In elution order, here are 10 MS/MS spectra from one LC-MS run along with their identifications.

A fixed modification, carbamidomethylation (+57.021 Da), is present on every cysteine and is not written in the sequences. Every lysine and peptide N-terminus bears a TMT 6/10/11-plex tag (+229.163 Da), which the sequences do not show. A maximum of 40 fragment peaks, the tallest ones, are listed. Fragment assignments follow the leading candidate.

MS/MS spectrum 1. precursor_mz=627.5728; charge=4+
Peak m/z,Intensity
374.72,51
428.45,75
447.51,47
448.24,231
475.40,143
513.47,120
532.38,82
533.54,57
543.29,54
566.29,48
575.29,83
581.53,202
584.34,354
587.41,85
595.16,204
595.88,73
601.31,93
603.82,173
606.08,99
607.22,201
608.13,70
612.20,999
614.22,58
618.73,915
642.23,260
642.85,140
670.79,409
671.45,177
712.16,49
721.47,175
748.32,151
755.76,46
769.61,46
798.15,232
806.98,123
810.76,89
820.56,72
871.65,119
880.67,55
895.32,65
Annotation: 543.29 y9^2, 642.23 y11^2 +PT, 670.79 y12^2 +G, 721.47 y13^2 +T, 806.98 y15^2 +GN, 880.67 y16^2 +M(+15.99), 587.41 y16^3, 601.31 b4, 748.32 b5 +F, 895.32 b6 +M(+15.99), 769.61 y14-H2O^2, 798.15 y15-H2O^2, 871.65 y16-H2O^2, 603.82 b10-H2O^2, 584.34 b4-NH3 or b9^2
Suggested sequence: GEQGFM(+15.99)GNTGPTGAVGDRGPK (fairly confident)
Theoretical neutral mass: 2506.2640 Da | Protein: Collagen alpha-2(IV) chain (COL4A2, P08572) | Location: 1350-1370 | Species: Homo sapiens | Neutral mass: 2506.262 Da | Order taken from the database: G1-G4, G7-N8, P11-T12, G13-K21

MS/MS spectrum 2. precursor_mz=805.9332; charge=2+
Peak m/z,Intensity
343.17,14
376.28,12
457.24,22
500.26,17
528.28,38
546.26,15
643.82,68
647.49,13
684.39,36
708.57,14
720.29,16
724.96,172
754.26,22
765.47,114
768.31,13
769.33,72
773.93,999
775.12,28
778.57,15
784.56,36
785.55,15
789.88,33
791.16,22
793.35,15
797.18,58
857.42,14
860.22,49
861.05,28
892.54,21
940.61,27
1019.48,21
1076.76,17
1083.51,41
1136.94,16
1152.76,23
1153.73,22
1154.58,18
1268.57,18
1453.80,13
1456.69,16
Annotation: 376.28 y1 +K, 1083.51 y7, 343.17 b1 +L, 457.24 b2 +N, 528.28 b3 +A, 754.26 b5 +PE, 500.26 a3
Suggested sequence: LNAPENGYM(+15.99)K (fairly confident)
Theoretical neutral mass: 1609.8540 Da | Protein: Sushi repeat-containing protein SRPX (SRPX, P78539) | Location: 265-274 | Species: Homo sapiens | Neutral mass: 1609.852 Da | Order taken from the database: P4-E5, N6-M9

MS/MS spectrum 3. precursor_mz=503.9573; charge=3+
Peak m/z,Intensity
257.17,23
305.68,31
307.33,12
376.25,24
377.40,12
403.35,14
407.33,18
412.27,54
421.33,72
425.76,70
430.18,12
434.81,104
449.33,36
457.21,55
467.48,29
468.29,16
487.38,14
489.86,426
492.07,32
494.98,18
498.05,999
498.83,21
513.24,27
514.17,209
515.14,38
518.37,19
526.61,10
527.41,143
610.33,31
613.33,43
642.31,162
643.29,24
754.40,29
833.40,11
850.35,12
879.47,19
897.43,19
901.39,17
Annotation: 434.81 y7^2, 514.17 b3 +GAR, 642.31 b4 +Q
Suggested sequence: GARQPQQPRSR (fairly confident)
Theoretical neutral mass: 1508.8487 Da | Protein: Protein SCAI (SCAI, Q8N9R8) | Location: 4-14 | Species: Homo sapiens | Neutral mass: 1508.850 Da | Order taken from the database: G1-R3, P5-R11

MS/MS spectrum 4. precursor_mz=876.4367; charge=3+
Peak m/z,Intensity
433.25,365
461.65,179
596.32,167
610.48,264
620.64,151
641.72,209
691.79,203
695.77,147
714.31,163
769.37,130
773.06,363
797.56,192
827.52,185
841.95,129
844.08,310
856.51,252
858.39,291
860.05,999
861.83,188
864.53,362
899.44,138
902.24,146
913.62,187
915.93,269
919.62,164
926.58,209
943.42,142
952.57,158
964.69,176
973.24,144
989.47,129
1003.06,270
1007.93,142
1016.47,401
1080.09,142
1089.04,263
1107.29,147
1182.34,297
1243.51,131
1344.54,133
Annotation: 433.25 y2 +GK, 596.32 y3 +Y, 797.56 y5 +NS, 926.58 y6 +E, 1243.51 b11, 1344.54 b12 +T, 915.93 b16^2, 973.24 b17^2 +N, 1016.47 b18^2 +S
Suggested sequence: GFLGSGYSSSATTQQENSYGK (fairly confident)
Theoretical neutral mass: 2626.2917 Da | Protein: Synemin (SYNM, O15061) | Location: 397-417 | Species: Homo sapiens | Neutral mass: 2626.288 Da | Order taken from the database: G1-A11, T13-Q15, G20-K21

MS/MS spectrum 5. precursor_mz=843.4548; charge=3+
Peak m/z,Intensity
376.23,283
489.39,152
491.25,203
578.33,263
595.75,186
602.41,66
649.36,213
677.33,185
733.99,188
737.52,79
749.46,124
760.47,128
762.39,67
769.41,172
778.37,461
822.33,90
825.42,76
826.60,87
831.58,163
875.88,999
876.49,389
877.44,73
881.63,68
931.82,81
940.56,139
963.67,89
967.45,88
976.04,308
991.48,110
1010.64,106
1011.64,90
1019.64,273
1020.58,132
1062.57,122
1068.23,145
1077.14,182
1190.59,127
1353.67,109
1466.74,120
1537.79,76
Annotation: 376.23 y1 +K, 491.25 y2 +D, 578.33 y3 +S, 649.36 y4 +A, 778.37 y5 +E, 991.48 y7 +NV, 1062.57 y8 +A, 1190.59 b9, 595.75 b9^2, 1353.67 b10 +Y, 677.33 b10^2, 1466.74 b11 +I, 733.99 b11^2, 1537.79 b12 +A, 769.41 b12^2, 826.60 b13^2 +N, 875.88 b14^2 +V, 940.56 b15^2 +E, 976.04 b16^2 +A, 1019.64 b17^2 +S, 1077.14 b18^2 +D, 1010.64 b17-H2O^2, 760.47 b12-H2O^2 or y5-H2O, 967.45 b16-H2O^2 or b16-NH3^2, 1068.23 b18-H2O^2 or y18-NH3^2
Suggested sequence: FVSQTNGNLYIANVEASDK (confident)
Theoretical neutral mass: 2527.3324 Da | Protein: Contactin-1 (CNTN1, Q12860) | Location: 188-206 | Species: Homo sapiens | Neutral mass: 2527.343 Da | Order taken from the database: F1-L9

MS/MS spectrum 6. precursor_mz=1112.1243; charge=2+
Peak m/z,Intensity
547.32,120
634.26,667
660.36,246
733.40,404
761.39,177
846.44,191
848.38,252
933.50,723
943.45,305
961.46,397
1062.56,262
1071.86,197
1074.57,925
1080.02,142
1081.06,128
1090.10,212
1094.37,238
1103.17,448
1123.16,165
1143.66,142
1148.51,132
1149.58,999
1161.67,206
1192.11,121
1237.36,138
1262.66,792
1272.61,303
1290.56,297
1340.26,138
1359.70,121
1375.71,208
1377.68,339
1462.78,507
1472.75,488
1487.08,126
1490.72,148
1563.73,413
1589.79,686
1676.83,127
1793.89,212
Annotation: 547.32 y3 +NGK, 634.26 y4 +S, 733.40 y5 +V, 846.44 y6 +L, 933.50 y7 +S, 1062.56 y8 +E, 1149.58 y9 +S, 1262.66 y10 +L, 1375.71 y11 +L, 1462.78 y12 +S, 1563.73 y13 +T, 1793.89 y15 +TE, 660.36 b4, 761.39 b5 +T, 848.38 b6 +S, 961.46 b7 +L, 1074.57 b8 +L, 1161.67 b9 +S, 1290.56 b10 +E, 1377.68 b11 +S, 1490.72 b12 +L, 1589.79 b13 +V, 1676.83 b14 +S, 943.45 b7-H2O, 1143.66 b9-H2O, 1272.61 b10-H2O, 1359.70 b11-H2O, 1472.75 b12-H2O, 1103.17 parent-H2O^2
Suggested sequence: TVTETSLLSESLVSNGK (confident)
Theoretical neutral mass: 2222.2411 Da | Protein: Laminin subunit alpha-1 (LAMA1, P25391) | Location: 1926-1942 | Species: Homo sapiens | Neutral mass: 2222.234 Da | Order taken from the database: T1-V2, T3-E4, N15-K17

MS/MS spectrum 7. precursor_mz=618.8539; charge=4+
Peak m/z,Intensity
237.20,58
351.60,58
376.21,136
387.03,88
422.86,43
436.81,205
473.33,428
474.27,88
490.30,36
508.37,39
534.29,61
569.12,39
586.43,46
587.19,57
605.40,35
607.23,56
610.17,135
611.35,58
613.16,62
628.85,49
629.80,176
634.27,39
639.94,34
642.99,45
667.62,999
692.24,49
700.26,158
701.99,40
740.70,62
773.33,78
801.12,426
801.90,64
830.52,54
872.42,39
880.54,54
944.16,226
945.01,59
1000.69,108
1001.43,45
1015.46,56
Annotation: 376.21 y1 +K, 473.33 y2 +P, 237.20 y2^2, 586.43 y3 +L, 801.12 y12^2, 773.33 b5, 387.03 b5^2, 872.42 b6 +V, 436.81 b6^2, 830.52 b13^2, 944.16 b15^2 +VQ, 1000.69 b16^2 +L, 474.27 y2+i
Suggested sequence: VPEM(+15.99)AVPDVHLPEVQLPK (fairly confident)
Theoretical neutral mass: 2471.3864 Da | Protein: Periaxin (PRX, Q9BXM0) | Species: Homo sapiens | Neutral mass: 2471.386 Da | Order taken from the database: V1-A5, P7-E13, V14-Q15

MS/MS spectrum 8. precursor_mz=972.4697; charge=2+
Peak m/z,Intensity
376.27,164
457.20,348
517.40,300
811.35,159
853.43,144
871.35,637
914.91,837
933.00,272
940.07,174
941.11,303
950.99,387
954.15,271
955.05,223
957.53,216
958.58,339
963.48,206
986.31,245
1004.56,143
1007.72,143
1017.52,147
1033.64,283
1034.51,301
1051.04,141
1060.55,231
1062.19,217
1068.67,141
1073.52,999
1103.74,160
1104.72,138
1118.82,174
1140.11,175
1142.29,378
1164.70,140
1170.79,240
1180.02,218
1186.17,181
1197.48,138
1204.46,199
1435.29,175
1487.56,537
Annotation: 871.35 y9, 986.31 y10 +D, 1204.46 y12 +AF, 1487.56 y14 +PW, 457.20 b3 +GAV, 811.35 b6 +PWA, 958.58 b7 +F, 1073.52 b8 +D, 853.43 y9-H2O, 963.48 parent-H2O^2
Suggested sequence: GAVPWAFDPPGSDTNSP (fairly confident)
Theoretical neutral mass: 1942.9264 Da | Protein: Nitric oxide synthase 3 (NOS3, P29474) | Location: 1187-1203 | Species: Homo sapiens | Neutral mass: 1942.925 Da | Order taken from the database: G1-V3, P4-W5, P9-P17

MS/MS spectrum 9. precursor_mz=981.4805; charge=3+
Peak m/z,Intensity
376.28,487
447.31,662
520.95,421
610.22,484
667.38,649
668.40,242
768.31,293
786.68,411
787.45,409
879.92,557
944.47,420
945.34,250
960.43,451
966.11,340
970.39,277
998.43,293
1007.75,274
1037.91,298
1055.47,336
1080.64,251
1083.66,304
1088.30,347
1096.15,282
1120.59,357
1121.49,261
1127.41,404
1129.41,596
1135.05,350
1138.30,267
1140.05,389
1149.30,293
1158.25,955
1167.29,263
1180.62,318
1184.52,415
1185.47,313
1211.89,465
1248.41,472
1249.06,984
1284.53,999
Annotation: 376.28 y1 +K, 447.31 y2 +A, 610.22 y3 +Y, 667.38 y4 +G, 768.31 y5 +T, 1055.47 y7 +WT, 998.43 b6, 1127.41 b7 +E, 786.68 b11^2, 944.47 b13^2 +WE, 1037.91 b14^2 +W, 1088.30 b15^2 +T, 1138.30 b16^2 +T, 1249.06 b18^2 +GY, 1284.53 b19^2 +A, 1129.41 b16-H2O^2, 1158.25 b17-H2O^2, 970.39 a6, 879.92 y12^2 or b12^2, 1184.52 y8 or b8, 668.40 y4+i
Suggested sequence: EPWVEQEGPQYWEWTTGYAK (fairly confident)
Theoretical neutral mass: 2941.4329 Da | Protein: HLA class I histocompatibility antigen, alpha chain F (HLA-F, P30511) | Location: 70-89 | Species: Homo sapiens | Neutral mass: 2941.420 Da | Order taken from the database: E1-Q6, G8-Y11, W12-E13

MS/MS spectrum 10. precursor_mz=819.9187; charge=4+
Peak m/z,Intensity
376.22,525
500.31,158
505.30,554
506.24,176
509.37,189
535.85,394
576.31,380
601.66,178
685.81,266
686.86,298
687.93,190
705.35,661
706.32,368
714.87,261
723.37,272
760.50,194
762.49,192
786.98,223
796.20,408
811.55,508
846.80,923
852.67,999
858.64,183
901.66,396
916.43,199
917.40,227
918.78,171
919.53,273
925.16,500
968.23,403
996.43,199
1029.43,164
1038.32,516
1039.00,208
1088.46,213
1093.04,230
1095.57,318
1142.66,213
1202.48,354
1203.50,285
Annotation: 376.22 y1 +K, 505.30 y2 +E, 576.31 y3 +A, 705.35 y4 +E, 919.53 y6 +TL, 786.98 y13^2, 1038.32 y18^2, 1095.57 y19^2 +N, 509.37 b6^2, 1088.46 b7 +A, 1202.48 b8 +N, 852.67 b13^2, 901.66 b14^2 +P, 916.43 b5 or y15-H2O^2, 506.24 y2+i, 706.32 y4+i, 1203.50 b8+i
Suggested sequence: SCFEYTANPAGYNPSISIVGTLEAEK (fairly confident)
Theoretical neutral mass: 3275.6426 Da | Protein: Integrin alpha-6 (ITGA6, P23229) | Location: 540-565 | Species: Homo sapiens | Neutral mass: 3275.646 Da | Order taken from the database: S1-T6, P9-N13, S15-G20, T21-L22

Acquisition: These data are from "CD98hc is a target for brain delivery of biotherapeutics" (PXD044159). The specimen is from Homo sapiens. The study engineers an Fc-based transport vehicle binding CD98hc (SLC3A2) to carry antibodies across the blood-brain barrier, and characterises its kinetics and biodistribution in knock-in mice and cynomolgus monkeys. These runs are TMT-multiplexed proteomics of isolated brain vessels (capillaries), likely used to profile membrane transporter targets such as CD98hc at the blood-brain barrier. The runs are two TMT sets, each split into 8 high-pH fractions. The digestion used trypsin. Precursors were fragmented using CID; instrument: Orbitrap Fusion. Fragment tolerance: 0.5 m/z.